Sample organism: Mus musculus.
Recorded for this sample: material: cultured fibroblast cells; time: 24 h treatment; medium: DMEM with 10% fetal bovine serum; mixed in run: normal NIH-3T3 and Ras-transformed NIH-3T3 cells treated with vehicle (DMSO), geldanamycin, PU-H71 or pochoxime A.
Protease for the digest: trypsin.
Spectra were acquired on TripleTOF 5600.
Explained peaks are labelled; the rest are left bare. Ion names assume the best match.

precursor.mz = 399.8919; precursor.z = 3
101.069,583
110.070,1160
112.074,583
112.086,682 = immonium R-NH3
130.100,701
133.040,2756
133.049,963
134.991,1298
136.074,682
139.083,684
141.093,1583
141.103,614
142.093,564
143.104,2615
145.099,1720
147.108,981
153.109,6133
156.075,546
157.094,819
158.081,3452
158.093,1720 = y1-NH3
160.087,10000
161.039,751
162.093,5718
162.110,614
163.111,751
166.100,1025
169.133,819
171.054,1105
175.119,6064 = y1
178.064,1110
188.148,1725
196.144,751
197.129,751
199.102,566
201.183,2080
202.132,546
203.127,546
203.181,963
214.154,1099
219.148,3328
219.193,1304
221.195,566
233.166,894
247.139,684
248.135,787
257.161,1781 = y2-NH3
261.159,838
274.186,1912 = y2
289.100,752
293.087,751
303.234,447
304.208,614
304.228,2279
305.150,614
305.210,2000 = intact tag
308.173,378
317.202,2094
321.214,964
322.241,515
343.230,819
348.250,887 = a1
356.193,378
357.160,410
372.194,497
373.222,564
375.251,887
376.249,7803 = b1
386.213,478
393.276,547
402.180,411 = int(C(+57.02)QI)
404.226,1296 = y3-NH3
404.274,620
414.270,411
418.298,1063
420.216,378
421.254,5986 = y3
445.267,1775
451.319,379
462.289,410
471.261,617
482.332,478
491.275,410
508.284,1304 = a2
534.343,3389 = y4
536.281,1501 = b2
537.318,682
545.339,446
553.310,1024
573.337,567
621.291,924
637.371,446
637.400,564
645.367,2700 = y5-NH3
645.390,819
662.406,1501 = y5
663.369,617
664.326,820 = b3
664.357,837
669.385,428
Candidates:
- (+304.21)-AC(+57.02)QIFVR: almost certain
Modifications: an iTRAQ 8-plex tag on the N-terminus and carbamidomethylation on C2
Formula: C46[13C]7H88N15[15N]O13S
Calculated mass: 1196.6643 Da
Precursor mass error: -8.7 ppm
Matched intensity: 30%
Cleavages seen: 6 of 6
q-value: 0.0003
From protein: Heterogeneous nuclear ribonucleoprotein M (Hnrnpm, Q9D0E1)
Position in protein: 651-657
Species: Mus musculus
Precursor neutral mass: 1196.654 Da
Order not fixed by the main ion series: none